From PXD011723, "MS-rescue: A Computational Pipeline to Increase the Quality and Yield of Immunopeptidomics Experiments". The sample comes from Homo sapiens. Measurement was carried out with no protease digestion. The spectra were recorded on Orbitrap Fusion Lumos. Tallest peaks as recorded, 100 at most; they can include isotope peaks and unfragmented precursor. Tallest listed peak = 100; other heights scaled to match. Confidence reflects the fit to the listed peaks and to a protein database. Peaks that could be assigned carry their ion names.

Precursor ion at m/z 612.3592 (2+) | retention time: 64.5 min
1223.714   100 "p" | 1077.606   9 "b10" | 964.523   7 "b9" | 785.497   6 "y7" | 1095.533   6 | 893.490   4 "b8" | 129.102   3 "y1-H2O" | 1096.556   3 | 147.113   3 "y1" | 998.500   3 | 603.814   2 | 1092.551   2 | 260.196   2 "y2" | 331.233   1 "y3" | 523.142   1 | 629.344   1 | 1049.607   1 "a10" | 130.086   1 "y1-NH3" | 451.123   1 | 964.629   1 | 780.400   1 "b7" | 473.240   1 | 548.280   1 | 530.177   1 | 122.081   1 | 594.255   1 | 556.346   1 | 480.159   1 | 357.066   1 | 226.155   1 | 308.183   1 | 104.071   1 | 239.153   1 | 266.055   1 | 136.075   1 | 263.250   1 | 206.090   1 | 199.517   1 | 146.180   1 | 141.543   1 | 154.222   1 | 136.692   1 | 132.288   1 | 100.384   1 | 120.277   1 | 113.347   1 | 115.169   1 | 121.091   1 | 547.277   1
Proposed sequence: (-17.03)-QVLDGRQLALK [90%]
Chemical formula: C54H94N16O16 | Theoretical neutral mass: 1222.7034 Da | Precursor error: +0.4 ppm | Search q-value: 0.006 | Protein match: DNA polymerase delta catalytic subunit (POLD1, P28340) | Stretches of unproven order: Q1-D4, G5-Q7